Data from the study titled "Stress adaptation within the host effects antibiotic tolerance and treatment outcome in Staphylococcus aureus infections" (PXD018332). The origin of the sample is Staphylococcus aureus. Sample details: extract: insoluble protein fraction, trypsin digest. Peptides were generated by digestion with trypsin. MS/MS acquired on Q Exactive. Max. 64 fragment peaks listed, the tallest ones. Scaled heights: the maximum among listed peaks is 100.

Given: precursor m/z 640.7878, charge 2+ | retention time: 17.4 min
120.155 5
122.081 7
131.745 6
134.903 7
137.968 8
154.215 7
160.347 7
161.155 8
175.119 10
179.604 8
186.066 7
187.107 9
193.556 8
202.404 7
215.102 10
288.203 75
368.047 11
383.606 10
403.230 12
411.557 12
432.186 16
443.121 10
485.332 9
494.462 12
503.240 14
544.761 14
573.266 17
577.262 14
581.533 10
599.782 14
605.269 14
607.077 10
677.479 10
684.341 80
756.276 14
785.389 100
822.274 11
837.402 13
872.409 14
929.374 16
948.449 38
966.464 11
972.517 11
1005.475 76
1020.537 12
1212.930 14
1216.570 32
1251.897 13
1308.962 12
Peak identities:
m/z 175.119: y1
m/z 288.203: y2
m/z 403.230: y3
m/z 684.341: y6
m/z 785.389: y7
m/z 948.449: y8
m/z 1005.475: y9
m/z 503.240: y9^2+
m/z 605.269: y11^2+
m/z 573.266: y11-64^2+
m/z 432.186: b5-64
m/z 929.374: b10-64
Likeliest peptide: AGM(+15.99)GYTGSHDLR
Reliability: almost certain, 99%
Modifications: oxidation on M3 | Theoretical neutral mass: 1279.5615 Da | Precursor error: -0.4 ppm | Matched intensity: 54% | Bond coverage: 8 of 11 | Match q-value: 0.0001 | Protein: Inosine-5'-monophosphate dehydrogenase (guaB, P65169) | Position in protein: 442-453 | Observed mass: 1279.561 Da | Stretches of unproven order: G2-M3, G7-H9